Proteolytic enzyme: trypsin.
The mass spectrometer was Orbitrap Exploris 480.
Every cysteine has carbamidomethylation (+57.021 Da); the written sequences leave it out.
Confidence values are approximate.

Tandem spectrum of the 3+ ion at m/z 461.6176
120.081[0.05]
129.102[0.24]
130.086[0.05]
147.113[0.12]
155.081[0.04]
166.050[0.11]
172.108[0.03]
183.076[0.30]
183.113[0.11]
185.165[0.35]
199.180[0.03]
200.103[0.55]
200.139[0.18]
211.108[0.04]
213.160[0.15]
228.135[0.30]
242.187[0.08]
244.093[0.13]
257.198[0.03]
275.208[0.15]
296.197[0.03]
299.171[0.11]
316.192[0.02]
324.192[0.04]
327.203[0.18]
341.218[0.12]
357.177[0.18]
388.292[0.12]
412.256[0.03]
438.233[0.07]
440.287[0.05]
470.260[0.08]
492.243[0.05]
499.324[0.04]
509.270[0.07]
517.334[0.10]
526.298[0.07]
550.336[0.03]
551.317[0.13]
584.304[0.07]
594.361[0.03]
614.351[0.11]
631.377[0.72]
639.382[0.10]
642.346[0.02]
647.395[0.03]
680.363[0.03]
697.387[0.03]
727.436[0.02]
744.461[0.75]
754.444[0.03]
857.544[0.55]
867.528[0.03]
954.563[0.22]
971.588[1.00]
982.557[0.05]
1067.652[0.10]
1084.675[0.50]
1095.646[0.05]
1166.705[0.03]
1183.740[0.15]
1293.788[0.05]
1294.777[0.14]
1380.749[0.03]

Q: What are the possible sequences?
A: AQVLNLLNELKK
Estimated confidence: 99%

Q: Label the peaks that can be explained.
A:
ion	m/z
y1	147.11
y2	275.21
y3	388.29
y4	517.33
y5	631.38
y5^2+	316.19
y6	744.46
y7	857.54
y8	971.59
y9	1084.68
y10	1183.74
b2	200.10
b3	299.17
b4	412.26
b5	526.30
b6	639.38
y1-H2O	129.10
y1-NH3	130.09
y2-H2O	257.20
y4-H2O	499.32
y5-NH3	614.35
y6-NH3	727.44
y8-NH3	954.56
y9-NH3	1067.65
y10-NH3	1166.71
y11-H2O	1293.79
y11-NH3	1294.78
y11-H2O^2+	647.40
b2-NH3	183.08
b5-NH3	509.27
a2	172.11
internal VL-CO	185.17
internal QV-CO	200.14
internal VL	213.16
internal QV	228.14
internal LK	242.19
internal NE	244.09
internal VLN	327.20
internal QVL	341.22
internal LNE	357.18
internal VLNL	440.29
internal LLNE	470.26

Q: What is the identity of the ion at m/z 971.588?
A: m/z 971.588 represents y8, namely the last 8 residues (NLLNELKK), charge 1+.